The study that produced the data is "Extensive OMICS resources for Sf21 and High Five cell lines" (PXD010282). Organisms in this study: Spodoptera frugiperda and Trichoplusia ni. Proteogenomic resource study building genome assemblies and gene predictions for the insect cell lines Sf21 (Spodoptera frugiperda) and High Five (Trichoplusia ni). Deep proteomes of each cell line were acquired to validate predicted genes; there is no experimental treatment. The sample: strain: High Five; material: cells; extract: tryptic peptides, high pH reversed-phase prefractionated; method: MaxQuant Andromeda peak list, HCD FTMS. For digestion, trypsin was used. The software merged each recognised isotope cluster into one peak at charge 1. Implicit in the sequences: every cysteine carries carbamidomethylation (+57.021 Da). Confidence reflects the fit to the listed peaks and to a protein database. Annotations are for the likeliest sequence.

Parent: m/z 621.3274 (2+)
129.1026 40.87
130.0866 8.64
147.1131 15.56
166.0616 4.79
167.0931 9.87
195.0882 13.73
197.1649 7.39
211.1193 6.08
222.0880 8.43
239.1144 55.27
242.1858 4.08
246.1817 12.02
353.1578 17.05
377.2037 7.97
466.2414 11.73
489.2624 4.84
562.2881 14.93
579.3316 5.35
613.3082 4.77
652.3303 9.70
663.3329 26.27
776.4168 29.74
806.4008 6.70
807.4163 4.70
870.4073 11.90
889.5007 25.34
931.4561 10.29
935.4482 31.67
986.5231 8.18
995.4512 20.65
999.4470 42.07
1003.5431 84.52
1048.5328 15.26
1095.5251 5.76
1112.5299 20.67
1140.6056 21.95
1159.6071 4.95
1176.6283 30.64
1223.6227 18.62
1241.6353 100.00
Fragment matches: 1003.5431 [y9]; 239.1144 [b2]; 129.1026 [y1-H2O]; 776.4168 [y7]; 663.3329 [y6]; 889.5007 [y8]; 1140.6056 [y10]; 353.1578 [b3]; 147.1131 [y1]; 562.2881 [y5]; 466.2414 [b4]; 130.0866 [y1-NH3]; 986.5231 [y9-NH3]; 377.2037 [y3]; 211.1193 [a2]; 579.3316 [b5]
ID: THNLLTGQTEK (0.99)
Formula: C52H88N16O19; Theoretical neutral mass: 1240.6412 Da; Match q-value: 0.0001